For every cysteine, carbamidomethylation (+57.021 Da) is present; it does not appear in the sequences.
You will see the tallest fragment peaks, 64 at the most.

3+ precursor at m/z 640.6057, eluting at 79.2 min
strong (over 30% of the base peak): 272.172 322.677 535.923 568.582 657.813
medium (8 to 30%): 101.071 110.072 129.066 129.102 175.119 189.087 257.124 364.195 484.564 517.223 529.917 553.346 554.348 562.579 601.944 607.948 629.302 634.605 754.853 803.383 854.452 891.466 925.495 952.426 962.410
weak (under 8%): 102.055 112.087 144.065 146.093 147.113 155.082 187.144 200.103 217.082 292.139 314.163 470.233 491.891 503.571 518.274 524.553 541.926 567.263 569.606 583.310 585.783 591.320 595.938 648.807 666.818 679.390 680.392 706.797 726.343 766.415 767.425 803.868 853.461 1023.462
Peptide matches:
- DTPGHGSGWAET(ph)PRTDR (95%)
Calculated mass: 1918.7959 Da | Precursor error: -0.3 ppm | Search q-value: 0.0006 | Species: Homo sapiens | Neutral mass: 1918.795 Da
Fragment matches:
y1: 175.119
y5(2+): 322.677
y12(2+): 706.797
y15(3+): 568.582
b2: 217.082
y5-NH3(2+): 314.163
y6-H3PO4(2+): 364.195
y10-H3PO4(2+): 585.783
y11-H3PO4(2+): 629.302
y12-H3PO4(2+): 657.813
y13-H3PO4(2+): 726.343
y14-H3PO4(2+): 754.853
y15-H3PO4(2+): 803.383
a2: 189.087
precursor-H3PO4(3+): 607.948
precursor-H2O(3+): 634.605
int. PGH: 292.139
int. PRTD: 470.233
imm. E: 102.055
imm. H: 110.072
imm. R-NH3: 112.087

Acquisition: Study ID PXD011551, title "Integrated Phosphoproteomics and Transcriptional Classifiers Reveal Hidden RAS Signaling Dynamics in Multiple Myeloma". The specimen is from Homo sapiens. Conditions of this sample: health: multiple myeloma; strain: MM.1S; extract: phosphopeptide enrichment (Fe3+-IMAC). The enzyme used for digestion was trypsin. Spectra were acquired by HCD fragmentation; the instrument was Q Exactive Plus.